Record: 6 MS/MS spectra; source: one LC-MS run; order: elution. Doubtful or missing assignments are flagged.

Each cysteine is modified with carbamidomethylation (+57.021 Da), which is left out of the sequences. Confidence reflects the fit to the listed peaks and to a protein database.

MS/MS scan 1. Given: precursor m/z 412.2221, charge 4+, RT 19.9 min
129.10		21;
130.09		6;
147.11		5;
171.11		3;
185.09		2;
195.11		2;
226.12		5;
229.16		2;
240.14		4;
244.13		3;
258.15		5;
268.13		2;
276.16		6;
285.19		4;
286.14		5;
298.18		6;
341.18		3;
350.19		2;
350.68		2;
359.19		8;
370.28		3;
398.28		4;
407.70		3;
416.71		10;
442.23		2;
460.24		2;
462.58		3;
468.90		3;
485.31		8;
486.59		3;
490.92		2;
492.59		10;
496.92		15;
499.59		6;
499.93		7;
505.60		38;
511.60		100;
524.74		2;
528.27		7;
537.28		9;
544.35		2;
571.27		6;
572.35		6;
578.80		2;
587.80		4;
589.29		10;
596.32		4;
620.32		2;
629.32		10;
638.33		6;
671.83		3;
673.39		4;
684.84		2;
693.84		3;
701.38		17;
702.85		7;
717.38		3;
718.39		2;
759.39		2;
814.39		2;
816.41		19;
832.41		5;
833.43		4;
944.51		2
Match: LQ(deam)QTTQLIKEADEK (20%); LQQTTQ(deam)LIKEADEK (10%); LQQ(deam)TTQLIKEADEK (10%)
Neutral mass: 1644.859 Da
Fragment matches (first sequence):
147.11,y1
276.16,y2
511.60,y13 3+
129.10,y1-H2O
130.09,y1-NH3
258.15,y2-H2O

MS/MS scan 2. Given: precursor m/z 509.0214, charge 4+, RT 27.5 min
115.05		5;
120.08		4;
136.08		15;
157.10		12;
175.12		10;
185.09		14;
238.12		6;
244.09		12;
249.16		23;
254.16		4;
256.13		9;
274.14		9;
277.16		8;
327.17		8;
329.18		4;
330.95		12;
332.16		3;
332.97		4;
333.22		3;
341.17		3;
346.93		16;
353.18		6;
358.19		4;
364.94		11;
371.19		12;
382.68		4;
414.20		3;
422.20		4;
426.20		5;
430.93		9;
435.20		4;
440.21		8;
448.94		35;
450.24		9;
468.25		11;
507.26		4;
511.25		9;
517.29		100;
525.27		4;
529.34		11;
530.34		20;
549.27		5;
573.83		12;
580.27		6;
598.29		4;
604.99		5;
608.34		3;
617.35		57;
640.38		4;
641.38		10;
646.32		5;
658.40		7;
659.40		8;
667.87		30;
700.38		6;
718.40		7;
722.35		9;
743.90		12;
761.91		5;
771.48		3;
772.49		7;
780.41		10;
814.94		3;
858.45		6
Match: PSPSAASTTSIPRPQSVGHR (99%)
Error: +5.6 ppm | Backbone bonds with an ion: 10 of 19 | Neutral mass: 2032.056 Da | Order not fixed by the main ion series: P1-S2, P3-A5, P12-R13, P14-H19
Fragment matches:
175.12,y1
780.41,y7
517.29,y9 2+
573.83,y10 2+
617.35,y11 2+
667.87,y12 2+
718.40,y13 2+
761.91,y14 2+
185.09,b2
440.21,b5
511.25,b6
598.29,b7
608.34,y11-H2O 2+
422.20,b5-H2O
580.27,b7-H2O
157.10,a2
238.12,internal-PSA-H2O
254.16,internal-PR
256.13,internal-PSA
327.17,internal-PSAA
414.20,internal-PSAAS

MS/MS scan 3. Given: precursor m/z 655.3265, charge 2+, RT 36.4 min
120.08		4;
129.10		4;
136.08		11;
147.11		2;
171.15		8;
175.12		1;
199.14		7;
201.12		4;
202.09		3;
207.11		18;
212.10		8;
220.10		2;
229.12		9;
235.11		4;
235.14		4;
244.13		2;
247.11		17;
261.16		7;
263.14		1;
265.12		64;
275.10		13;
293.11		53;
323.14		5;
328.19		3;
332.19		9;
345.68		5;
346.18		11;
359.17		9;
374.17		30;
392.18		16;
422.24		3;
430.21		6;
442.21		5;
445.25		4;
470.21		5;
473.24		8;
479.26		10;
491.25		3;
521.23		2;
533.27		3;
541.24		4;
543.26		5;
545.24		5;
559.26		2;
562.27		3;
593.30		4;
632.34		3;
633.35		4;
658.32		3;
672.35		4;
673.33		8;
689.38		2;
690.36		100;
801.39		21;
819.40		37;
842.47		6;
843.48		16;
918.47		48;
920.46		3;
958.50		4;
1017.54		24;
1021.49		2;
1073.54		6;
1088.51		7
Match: Q(deam)YVVEPNFANK (99%)
Error: +2.6 ppm | Backbone bonds with an ion: 9 of 10 | Neutral mass: 1308.638 Da | Order not fixed by the main ion series: Q1-Y2
Fragment matches:
147.11,y1
261.16,y2
332.19,y3
479.26,y4
593.30,y5
690.36,y6
345.68,y6 2+
819.40,y7
918.47,y8
1017.54,y9
293.11,b2
392.18,b3
491.25,b4
129.10,y1-H2O
244.13,y2-NH3
673.33,y6-NH3
801.39,y7-H2O
275.10,b2-H2O
374.17,b3-H2O
473.24,b4-H2O
265.12,a2
171.15,internal-VV-CO
199.14,internal-VV
201.12,internal-VE-CO
212.10,internal-PN
229.12,internal-VE
235.14,internal-YV-CO
263.14,internal-YV
328.19,internal-VVE
359.17,internal-PNF
430.21,internal-PNFA
120.08,immonium F
136.08,immonium Y

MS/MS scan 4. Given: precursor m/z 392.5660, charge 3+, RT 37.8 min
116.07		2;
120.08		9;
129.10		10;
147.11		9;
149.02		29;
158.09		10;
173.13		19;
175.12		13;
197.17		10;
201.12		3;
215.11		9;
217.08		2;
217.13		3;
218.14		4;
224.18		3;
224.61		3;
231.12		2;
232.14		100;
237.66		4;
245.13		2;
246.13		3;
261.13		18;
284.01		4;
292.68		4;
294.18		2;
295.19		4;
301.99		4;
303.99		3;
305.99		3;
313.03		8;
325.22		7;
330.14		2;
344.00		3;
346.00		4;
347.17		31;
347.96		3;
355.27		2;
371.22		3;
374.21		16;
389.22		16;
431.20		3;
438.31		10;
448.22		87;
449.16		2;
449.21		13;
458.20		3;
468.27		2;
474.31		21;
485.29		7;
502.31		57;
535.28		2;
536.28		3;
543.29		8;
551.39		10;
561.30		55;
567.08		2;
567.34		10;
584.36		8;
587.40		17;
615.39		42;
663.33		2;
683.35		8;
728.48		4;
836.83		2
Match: KLM(ox)ILITDGR (99%)
Error: +1.5 ppm | Backbone bonds with an ion: 7 of 9 | Neutral mass: 1174.676 Da | Order not fixed by the main ion series: K1-M3
Fragment matches:
175.12,y1
232.14,y2
347.17,y3
448.22,y4
224.61,y4 2+
561.30,y5
389.22,b3
502.31,b4
615.39,b5
728.48,b6
158.09,y1-NH3
215.11,y2-NH3
330.14,y3-NH3
543.29,y5-H2O
224.18,b2-H2O
325.22,b3-CH4SO
371.22,b3-H2O
438.31,b4-CH4SO
551.39,b5-CH4SO
474.31,a4
587.40,a5
217.08,internal-TD
261.13,internal-LM(ox)
374.21,internal-LM(ox)I

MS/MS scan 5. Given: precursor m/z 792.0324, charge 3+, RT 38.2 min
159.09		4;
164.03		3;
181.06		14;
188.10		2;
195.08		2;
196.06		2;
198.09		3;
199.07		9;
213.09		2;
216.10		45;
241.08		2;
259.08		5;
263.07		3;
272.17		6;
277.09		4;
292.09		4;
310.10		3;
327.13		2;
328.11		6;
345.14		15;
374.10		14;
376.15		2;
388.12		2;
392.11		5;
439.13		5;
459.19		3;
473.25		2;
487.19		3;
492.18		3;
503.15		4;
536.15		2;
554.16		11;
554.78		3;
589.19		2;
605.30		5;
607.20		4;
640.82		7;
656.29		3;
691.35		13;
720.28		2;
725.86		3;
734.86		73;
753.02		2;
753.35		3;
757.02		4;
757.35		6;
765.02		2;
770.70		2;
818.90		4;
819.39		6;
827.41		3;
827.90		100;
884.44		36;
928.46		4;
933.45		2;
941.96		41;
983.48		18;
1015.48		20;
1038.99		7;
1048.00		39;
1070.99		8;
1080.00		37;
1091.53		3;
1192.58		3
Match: SQEM(ox)DLWSTATYTSSQNRPR (99%)
Error: +4.1 ppm | Backbone bonds with an ion: 12 of 19 | Neutral mass: 2373.075 Da | Order not fixed by the main ion series: S1-Q2, T13-R18, P19-R20
Fragment matches:
272.17,y2
473.25,y8 2+
554.78,y9 2+
605.30,y10 2+
640.82,y11 2+
691.35,y12 2+
734.86,y13 2+
827.90,y14 2+
884.44,y15 2+
941.96,y16 2+
1015.48,y17 2+
1080.00,y18 2+
216.10,b2
345.14,b3
492.18,b4
607.20,b5
827.41,y7-NH3
928.46,y8-NH3
1091.53,y9-NH3
1192.58,y10-NH3
725.86,y13-H2O 2+
818.90,y14-H2O 2+
819.39,y14-NH3 2+
933.45,y16-NH3 2+
983.48,y17-CH4SO 2+
1048.00,y18-CH4SO 2+
1070.99,y18-H2O 2+
198.09,b2-H2O
199.07,b2-NH3
327.13,b3-H2O
328.11,b3-NH3
589.19,b5-H2O
656.29,b6-CH4SO
188.10,a2
770.70,prec-CH4SO 3+
259.08,internal-EM(ox)-H2O
263.07,internal-M(ox)D
277.09,internal-EM(ox)
374.10,internal-EM(ox)D-H2O
376.15,internal-M(ox)DL
392.11,internal-EM(ox)D
159.09,immonium W

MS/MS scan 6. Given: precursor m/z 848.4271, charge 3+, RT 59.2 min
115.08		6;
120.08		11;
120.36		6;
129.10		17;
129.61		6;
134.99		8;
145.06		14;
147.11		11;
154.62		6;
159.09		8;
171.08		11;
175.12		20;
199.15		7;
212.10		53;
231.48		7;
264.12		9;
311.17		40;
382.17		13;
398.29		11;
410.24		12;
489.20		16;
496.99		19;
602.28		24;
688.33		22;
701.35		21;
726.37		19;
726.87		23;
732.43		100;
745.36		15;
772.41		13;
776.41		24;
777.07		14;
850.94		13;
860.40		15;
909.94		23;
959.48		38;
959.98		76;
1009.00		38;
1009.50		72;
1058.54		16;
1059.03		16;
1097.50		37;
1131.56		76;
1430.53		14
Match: SGAPNVVVVMVDGWPTDKVEEASR with an M+1 precursor (85%)
Backbone bonds with an ion: 9 of 23 | Neutral mass: 2542.259 Da (M+1 peak) | Order not fixed by the main ion series: S1-G2, A3-N5, M10-V11, D12-W14, P15-S23
Fragment matches:
175.12,y1
1131.56,y10
745.36,y13 2+
860.40,y15 2+
909.94,y16 2+
959.48,y17 2+
1009.00,y18 2+
1058.54,y19 2+
145.06,b2
311.17,internal-PNV
410.24,internal-PNVV
159.09,immonium W
959.98,y17 2+ isotope
1009.50,y18 2+ isotope

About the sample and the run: Sample species: Homo sapiens. The peptides come from proteins digested with trypsin. Fragmentation | HCD.